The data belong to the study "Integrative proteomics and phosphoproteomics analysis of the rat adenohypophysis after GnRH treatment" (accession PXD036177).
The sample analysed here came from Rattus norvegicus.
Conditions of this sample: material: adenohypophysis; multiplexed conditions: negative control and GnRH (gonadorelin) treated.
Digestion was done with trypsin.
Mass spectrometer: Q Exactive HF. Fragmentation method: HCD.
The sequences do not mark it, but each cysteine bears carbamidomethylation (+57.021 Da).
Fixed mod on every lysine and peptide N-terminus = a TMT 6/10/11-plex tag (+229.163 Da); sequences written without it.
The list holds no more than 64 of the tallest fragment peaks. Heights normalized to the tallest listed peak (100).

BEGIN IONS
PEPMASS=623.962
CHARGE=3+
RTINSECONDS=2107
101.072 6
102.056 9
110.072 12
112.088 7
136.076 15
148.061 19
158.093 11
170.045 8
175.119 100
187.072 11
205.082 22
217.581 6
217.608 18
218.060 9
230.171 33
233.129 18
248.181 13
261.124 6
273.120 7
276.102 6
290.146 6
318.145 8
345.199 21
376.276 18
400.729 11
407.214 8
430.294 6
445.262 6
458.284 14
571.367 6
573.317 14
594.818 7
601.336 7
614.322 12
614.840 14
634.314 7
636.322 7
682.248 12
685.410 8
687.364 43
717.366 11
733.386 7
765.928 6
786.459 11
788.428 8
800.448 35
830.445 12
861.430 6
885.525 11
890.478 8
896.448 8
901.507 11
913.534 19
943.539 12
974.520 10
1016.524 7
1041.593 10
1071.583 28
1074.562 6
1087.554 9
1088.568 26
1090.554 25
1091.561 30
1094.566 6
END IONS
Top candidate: NTQNLIQM[Oxidation]PYGCGE
Estimated probability: 0.80
Alternative assignments: NTQNLLQM[Oxidation]PYGCGE, probability 0.20
I/L variants: identical fragment masses.
Observed mass: 1868.864 Da
Assigned peaks for the first candidate: 148.061: y1; 205.082: y2; 682.248: y6; 445.262: b2; 573.317: b3; 687.364: b4; 800.448: b5; 913.534: b6; 1041.593: b7; 187.072: y2-18; 318.145: internal PYG; 101.072: immonium Q; 102.056: immonium E; 136.076: immonium Y; 230.171: cleaved tag